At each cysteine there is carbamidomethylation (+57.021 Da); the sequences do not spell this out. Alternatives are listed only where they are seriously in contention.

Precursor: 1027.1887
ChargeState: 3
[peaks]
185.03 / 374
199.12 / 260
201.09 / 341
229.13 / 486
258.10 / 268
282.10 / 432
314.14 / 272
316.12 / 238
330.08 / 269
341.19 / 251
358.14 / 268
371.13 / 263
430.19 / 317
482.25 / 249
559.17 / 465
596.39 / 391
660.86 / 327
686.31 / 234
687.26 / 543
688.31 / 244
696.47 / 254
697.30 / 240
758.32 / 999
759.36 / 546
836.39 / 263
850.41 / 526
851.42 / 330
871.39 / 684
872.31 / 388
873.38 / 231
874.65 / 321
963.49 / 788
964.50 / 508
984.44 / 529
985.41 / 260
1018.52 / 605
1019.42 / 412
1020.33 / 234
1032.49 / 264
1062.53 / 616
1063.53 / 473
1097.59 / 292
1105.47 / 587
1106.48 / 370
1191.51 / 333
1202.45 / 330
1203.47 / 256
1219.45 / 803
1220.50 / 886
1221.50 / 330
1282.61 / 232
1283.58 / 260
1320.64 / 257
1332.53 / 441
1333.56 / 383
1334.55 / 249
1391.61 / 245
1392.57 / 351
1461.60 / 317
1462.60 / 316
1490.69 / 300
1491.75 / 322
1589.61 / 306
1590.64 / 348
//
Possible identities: {"K(+8)LNSGDNLIVEEAVQELNSFLAQENMR(+10)": "99%"}
Formula: C118[13C]12H213N31[15N]6O46S | Theoretical neutral mass: 3078.5411 Da | Bonds covered: 19 of 26 | Protein's organism: Homo sapiens
Annotated peaks: {"y1": 185.03, "y2": 316.12, "y3": 430.19, "b9^2": 482.25, "y4": 559.17, "b11^2": 596.39, "b12^2": 660.86, "y5": 687.26, "y5 M+1": 688.31, "b13^2": 696.47, "y6": 758.32, "y6 M+1": 759.36, "y14-NH3^2 or y14-H2O^2": 836.39, "b8": 850.41, "b8 M+1": 851.42, "y7": 871.39, "y7 M+1": 872.31, "b16^2": 874.65, "b9": 963.49, "b9 M+1": 964.50, "y8": 1018.52, "y8 M+1": 1019.42, "b10": 1062.53, "b10 M+1": 1063.53, "y9": 1105.47, "y9 M+1": 1106.48, "b11": 1191.51, "y10": 1219.45, "b12": 1320.64, "y11": 1332.53, "y11 M+1": 1333.56, "b13": 1391.61, "y12": 1461.60, "y12 M+1": 1462.60, "b14": 1490.69, "b14 M+1": 1491.75, "y13": 1589.61, "y13 M+1": 1590.64}

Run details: The biological source of the sample is Homo sapiens. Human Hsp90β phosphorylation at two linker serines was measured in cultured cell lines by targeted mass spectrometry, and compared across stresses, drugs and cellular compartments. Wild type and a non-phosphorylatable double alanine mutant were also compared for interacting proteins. Spectra were acquired on Orbitrap Fusion. MS2 resolution: low (0.5 m/z tolerance).